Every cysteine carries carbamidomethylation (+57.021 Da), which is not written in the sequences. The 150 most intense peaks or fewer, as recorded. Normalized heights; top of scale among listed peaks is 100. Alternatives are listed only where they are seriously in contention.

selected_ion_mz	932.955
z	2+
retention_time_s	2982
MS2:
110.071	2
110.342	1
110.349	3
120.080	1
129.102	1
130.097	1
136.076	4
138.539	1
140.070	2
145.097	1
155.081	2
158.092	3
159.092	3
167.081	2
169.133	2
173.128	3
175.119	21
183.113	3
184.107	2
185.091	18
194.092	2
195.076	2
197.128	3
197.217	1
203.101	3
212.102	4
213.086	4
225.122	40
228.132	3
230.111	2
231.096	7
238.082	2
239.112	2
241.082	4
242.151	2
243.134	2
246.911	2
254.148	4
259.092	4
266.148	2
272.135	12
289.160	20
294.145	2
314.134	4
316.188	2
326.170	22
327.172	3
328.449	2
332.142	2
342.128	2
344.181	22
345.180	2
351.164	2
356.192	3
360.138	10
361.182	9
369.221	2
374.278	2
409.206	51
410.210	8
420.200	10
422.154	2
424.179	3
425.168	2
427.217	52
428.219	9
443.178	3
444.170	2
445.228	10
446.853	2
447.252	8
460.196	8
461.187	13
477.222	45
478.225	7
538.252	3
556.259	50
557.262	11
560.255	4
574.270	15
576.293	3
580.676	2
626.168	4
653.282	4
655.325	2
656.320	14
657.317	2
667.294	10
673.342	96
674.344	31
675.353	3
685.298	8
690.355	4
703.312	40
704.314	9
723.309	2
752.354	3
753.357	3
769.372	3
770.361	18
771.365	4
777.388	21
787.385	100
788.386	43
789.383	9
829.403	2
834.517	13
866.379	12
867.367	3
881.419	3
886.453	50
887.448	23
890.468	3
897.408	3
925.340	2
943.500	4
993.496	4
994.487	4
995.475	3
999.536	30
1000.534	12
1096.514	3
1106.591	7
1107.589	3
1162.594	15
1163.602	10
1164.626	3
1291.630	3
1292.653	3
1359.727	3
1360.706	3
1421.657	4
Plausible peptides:
- (ac)-TVTTEEYLVNPVGMNR | 99%
Mods: acetylation on the N-terminus | Formula: C80H129N21O28S | Calculated mass: 1863.9037 Da | Explained intensity: 76% | Source protein: Sex comb on midleg-like protein 4 (SCML4, Q8N228) | Protein's organism: Homo sapiens | Order taken from the database: T1-V2
Ions assigned: 136.076 immonium Y, 158.092 y1-17, 169.133 PV-28 internal, 175.119 y1, 184.107 NP-28 internal, 185.091 TT-18 internal, 197.128 PV internal, 203.101 TT internal, 212.102 NP internal, 213.086 TE-18 internal, 225.122 b2-18, 231.096 TE internal, 241.082 EE-18 internal, 243.134 b2, 254.148 PVG internal, 259.092 EE internal, 272.135 y2-17, 289.160 y2, 314.134 TTE-18 internal, 316.188 a3, 326.170 b3-18, 327.172 b3-18 isotope, 332.142 TTE internal, 342.128 TEE-18 internal, 344.181 b3, 345.180 b3 isotope, 360.138 TEE internal, 420.200 y3, 422.154 EEY internal, 427.217 b4-18, 428.219 b4-18 isotope, 445.228 b4, 460.196 y4-17, 461.187 TTEE internal, 477.222 y4, 478.225 y4 isotope, 556.259 b5-18, 557.262 b5-18 isotope, 574.270 b5, 576.293 y5, 656.320 y6-17, 673.342 y6, 674.344 y6 isotope, 675.353 y6 2nd isotope, 685.298 b6-18, 703.312 b6, 704.314 b6 isotope, 770.361 y7-17, 771.365 y7-17 isotope, 787.385 y7, 788.386 y7 isotope, 789.383 y7 2nd isotope, 866.379 b7, 886.453 y8, 999.536 y9, 1000.534 y9 isotope, 1162.594 y10, 1163.602 y10 isotope, 1291.630 y11

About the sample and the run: The analysed material came from Homo sapiens. Protease: trypsin. These are HCD spectra.